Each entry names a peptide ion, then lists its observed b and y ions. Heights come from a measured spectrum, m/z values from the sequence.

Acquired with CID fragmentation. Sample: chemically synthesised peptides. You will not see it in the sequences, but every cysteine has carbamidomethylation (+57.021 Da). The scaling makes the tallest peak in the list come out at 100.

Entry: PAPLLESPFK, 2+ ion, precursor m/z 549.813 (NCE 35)
169.097;6 [b2]
266.150;1 [b3]
379.234;3 [b4]
391.234;2 [y3]
465.768;100 [y8^2+]
478.266;10 [y4]
492.318;5 [b5]
501.287;7 [y9^2+]
607.309;7 [y5]
621.361;5 [b6]
708.393;1 [b7]
720.393;11 [y6]
833.477;2 [y7]
930.529;45 [y8]
1001.567;1 [y9]

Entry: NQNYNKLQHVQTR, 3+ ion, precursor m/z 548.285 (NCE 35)
175.119;2 [y1]
243.109;10 [b2]
276.167;2 [y2]
320.680;11 [y5^2+]
357.152;3 [b3]
384.709;2 [y6^2+]
404.225;12 [y3]
441.251;8 [y7^2+]
502.251;5 [b8^2+]
503.294;16 [y4]
505.299;13 [y8^2+]
520.215;11 [b4]
562.320;14 [y9^2+]
570.781;6 [b9^2+]
620.315;3 [b10^2+]
634.258;2 [b5]
640.353;18 [y5]
643.852;25 [y10^2+]
684.344;3 [b11^2+]
700.873;100 [y11^2+]
734.868;1 [b12^2+]
762.353;3 [b6]
764.903;2 [y12^2+]
768.411;6 [y6]
875.437;2 [b7]
881.495;2 [y7]
1003.496;2 [b8]

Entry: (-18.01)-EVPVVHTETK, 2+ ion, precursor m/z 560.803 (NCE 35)
248.160;30 [y2]
308.160;12 [b3]
357.693;4 [y6^2+]
377.203;3 [y3]
407.229;30 [b4]
437.227;1 [b8^2+]
455.753;100 [y8^2+]
478.251;31 [y4]
487.751;2 [b9^2+]
505.287;1 [y9^2+]
506.297;9 [b5]
615.310;76 [y5]
643.356;14 [b6]
714.378;51 [y6]
744.404;4 [b7]
813.446;8 [y7]
873.446;36 [b8]
910.499;5 [y8]
974.494;7 [b9]

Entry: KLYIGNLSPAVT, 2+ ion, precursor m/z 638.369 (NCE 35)
219.134;3 [y2]
387.224;21 [y4]
405.250;3 [b3]
474.256;13 [y5]
493.787;2 [b9^2+]
518.334;9 [b4]
529.306;8 [b10^2+]
575.355;3 [b5]
578.840;100 [b11^2+]
587.340;4 [y6]
689.398;1 [b6]
758.404;5 [y8]
802.482;23 [b7]
871.488;3 [y9]
889.514;43 [b8]
1057.604;17 [b10]
1156.672;7 [b11]

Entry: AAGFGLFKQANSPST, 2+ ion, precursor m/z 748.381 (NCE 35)
304.150;41 [y3]
347.171;4 [b4]
391.182;25 [y4]
404.193;3 [b5]
490.246;2 [y9^2+]
505.225;7 [y5]
517.277;17 [b6]
575.299;1 [y11^2+]
576.262;6 [y6]
596.809;7 [b12^2+]
645.336;8 [b13^2+]
648.833;5 [y12^2+]
664.345;17 [b7]
677.344;17 [y13^2+]
688.852;21 [b14^2+]
704.321;15 [y7]
712.862;2 [y14^2+]
792.440;11 [b8]
832.416;36 [y8]
920.499;14 [b9]
979.484;44 [y9]
991.536;34 [b10]
1092.568;8 [y10]
1105.579;54 [b11]
1149.590;18 [y11]
1192.611;100 [b12]

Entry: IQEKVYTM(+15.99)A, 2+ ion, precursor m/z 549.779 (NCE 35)
237.090;9 [y2]
242.150;26 [b2]
338.138;16 [y3]
371.193;10 [b3]
431.737;2 [b7^2+]
493.237;21 [y8^2+]
499.287;7 [b4]
501.201;18 [y4]
505.255;73 [b8^2+]
598.356;15 [b5]
600.270;6 [y5]
728.365;15 [y6]
761.419;29 [b6]
857.407;100 [y7]
862.467;17 [b7]
985.466;2 [y8]

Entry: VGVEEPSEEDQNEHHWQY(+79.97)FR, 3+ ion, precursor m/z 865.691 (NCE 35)
322.187;1 [y2]
385.208;2 [b4]
514.251;4 [b5]
820.326;3 [y11^2+]
827.378;2 [b8]
879.355;1 [y5]
884.847;2 [y12^2+]
992.884;14 [y14^2+]
1016.414;1 [y6]
1041.411;100 [y15^2+]
1105.932;10 [y16^2+]
1153.473;2 [y7]
1170.453;12 [y17^2+]
1219.987;2 [y18^2+]
1248.498;4 [y19^2+]

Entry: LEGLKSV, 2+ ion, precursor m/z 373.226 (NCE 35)
205.118;2 [y2]
243.134;55 [b2]
300.155;3 [b3]
316.684;8 [y6^2+]
333.213;4 [y3]
413.239;2 [b4]
446.297;2 [y4]
503.319;100 [y5]
541.334;2 [b5]
628.366;2 [b6]
632.361;10 [y6]

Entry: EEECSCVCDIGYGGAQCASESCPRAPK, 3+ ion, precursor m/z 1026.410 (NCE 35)
408.213;1 [y7^2+]
516.251;5 [y9^2+]
551.769;2 [y10^2+]
568.357;4 [y5]
631.784;7 [y11^2+]
695.814;5 [y12^2+]
728.387;2 [y6]
731.332;3 [y13^2+]
759.843;9 [y14^2+]
788.354;37 [y15^2+]
795.228;1 [b6]
815.419;3 [y7]
869.885;14 [y16^2+]
894.297;4 [b7]
898.396;100 [y17^2+]
954.938;17 [y18^2+]
1012.452;17 [y19^2+]
1092.467;59 [y20^2+]
1142.001;23 [y21^2+]
1169.354;2 [b9]
1222.016;15 [y22^2+]
1265.532;27 [y23^2+]
1282.438;5 [b10]
1339.460;1 [b11]
1345.548;11 [y24^2+]
1502.523;2 [b12]

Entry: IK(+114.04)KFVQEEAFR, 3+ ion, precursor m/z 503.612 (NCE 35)
175.119;6 [y1]
242.666;3 [b3^2+]
316.200;1 [b4^2+]
322.187;12 [y2]
356.229;8 [b2]
365.734;9 [b5^2+]
390.188;5 [y6^2+]
393.224;30 [y3]
429.763;7 [b6^2+]
439.722;2 [y7^2+]
484.324;100 [b3]
494.285;10 [b7^2+]
522.267;39 [y4]
558.806;7 [b8^2+]
577.304;57 [y9^2+]
594.325;4 [b9^2+]
631.393;7 [b4]
651.310;65 [y5]
667.859;2 [b10^2+]
698.373;76 [y10^2+]
730.461;15 [b5]
779.368;21 [y6]
858.520;3 [b6]
878.437;3 [y7]
1025.505;3 [y8]

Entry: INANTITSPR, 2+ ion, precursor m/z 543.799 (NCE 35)
175.119;2 [y1]
228.134;38 [b2]
272.172;25 [y2]
299.171;15 [b3]
359.204;56 [y3]
413.214;10 [b4]
430.235;3 [y8^2+]
460.251;85 [y4]
487.257;13 [y9^2+]
514.262;18 [b5]
573.336;42 [y5]
627.346;26 [b6]
674.383;29 [y6]
728.394;10 [b7]
788.426;42 [y7]
815.426;6 [b8]
859.463;100 [y8]
973.506;13 [y9]

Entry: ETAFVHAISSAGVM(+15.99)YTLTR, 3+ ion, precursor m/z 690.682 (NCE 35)
231.098;3 [b2]
245.653;3 [y4^2+]
276.167;19 [y2]
302.135;4 [b3]
327.184;4 [y5^2+]
343.169;3 [b6^2+]
389.251;35 [y3]
400.702;21 [y6^2+]
435.229;3 [b8^2+]
449.203;6 [b4]
450.236;18 [y7^2+]
478.747;29 [y8^2+]
490.298;34 [y4]
514.266;19 [y9^2+]
522.261;6 [b10^2+]
548.271;4 [b5]
557.782;28 [y10^2+]
586.291;18 [b12^2+]
601.298;25 [y11^2+]
635.825;29 [b13^2+]
653.362;85 [y5]
685.330;3 [b6]
709.343;26 [b14^2+]
756.367;4 [b7]
761.888;13 [y14^2+]
790.874;15 [b15^2+]
800.397;100 [y6]
811.422;6 [y15^2+]
841.398;31 [b16^2+]
869.452;15 [b8]
884.956;13 [y16^2+]
897.940;22 [b17^2+]
899.466;16 [y7]
920.475;22 [y17^2+]
948.464;7 [b18^2+]
956.487;60 [y8]
970.999;7 [y18^2+]
1027.524;6 [y9]
1043.516;3 [b10]
1114.556;13 [y10]
1171.574;12 [b12]
1201.588;4 [y11]
1270.643;4 [b13]

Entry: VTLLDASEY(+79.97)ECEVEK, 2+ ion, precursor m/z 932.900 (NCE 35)
276.155;1 [y2]
314.207;4 [b3]
375.224;9 [y3]
427.292;14 [b4]
504.266;6 [y4]
518.688;17 [y7^2+]
542.318;14 [b5]
583.210;4 [y8^2+]
613.356;21 [b6]
626.726;4 [y9^2+]
662.244;6 [y10^2+]
664.297;21 [y5]
700.388;7 [b7]
776.300;21 [y12^2+]
793.340;35 [y6]
829.430;14 [b8]
832.842;52 [y13^2+]
883.366;43 [y14^2+]
1036.369;46 [y7]
1072.460;17 [b9]
1165.412;28 [y8]
1201.502;14 [b10]
1252.444;100 [y9]
1323.481;60 [y10]
1361.533;9 [b11]
1438.508;89 [y11]
1490.576;10 [b12]
1551.592;9 [y12]
1589.644;21 [b13]
1664.676;4 [y13]
1718.687;17 [b14]